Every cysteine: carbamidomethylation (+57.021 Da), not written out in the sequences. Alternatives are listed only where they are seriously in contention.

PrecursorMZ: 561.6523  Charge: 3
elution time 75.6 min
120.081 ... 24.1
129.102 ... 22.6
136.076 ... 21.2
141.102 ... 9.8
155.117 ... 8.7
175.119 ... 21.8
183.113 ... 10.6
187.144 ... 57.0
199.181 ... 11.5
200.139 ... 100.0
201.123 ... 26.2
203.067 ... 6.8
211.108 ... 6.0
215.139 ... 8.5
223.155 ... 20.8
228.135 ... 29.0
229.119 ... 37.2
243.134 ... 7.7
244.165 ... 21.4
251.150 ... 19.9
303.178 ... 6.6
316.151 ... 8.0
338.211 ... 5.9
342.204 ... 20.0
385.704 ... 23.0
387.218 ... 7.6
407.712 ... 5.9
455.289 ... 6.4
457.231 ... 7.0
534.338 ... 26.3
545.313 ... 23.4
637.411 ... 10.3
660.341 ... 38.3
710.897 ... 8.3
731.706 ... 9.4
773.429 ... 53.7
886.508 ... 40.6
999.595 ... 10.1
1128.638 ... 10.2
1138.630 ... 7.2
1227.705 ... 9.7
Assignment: NIEVVELLLDK(gg)GAR - very high, 99%
Modifications: a diglycine remnant of ubiquitin on K11
Calculated mass: 1681.9363 Da
Intensity explained: 60%
Bond coverage: 10 of 13
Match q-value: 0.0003
Fragment matches: a2 = 200.139; y6 = 773.429; y7 = 886.508; y5 = 660.341; EV internal = 229.119; b2 = 228.135; EV-28 internal = 201.123; y4 = 545.313; y1 = 175.119; IEV internal = 342.204; y9 = 1128.638; y8 = 999.595; y10 = 1227.705; IE-28 internal = 215.139; b12-17^2 = 710.897; IE internal = 243.134; y6^2 = 387.218; b10 = 1138.630; EVVE internal = 457.231; y3 = 303.178; VELL internal = 455.289; b2-17 = 211.108

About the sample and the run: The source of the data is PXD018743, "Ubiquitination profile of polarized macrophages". Taxon: Mus musculus. Experimental condition: material: macrophages; treatment: vehicle (PBS); extract: K-ε-GG ubiquitin remnant peptide enrichment. Enzyme used for proteolysis: trypsin. Instrument and fragmentation method: Q Exactive, HCD.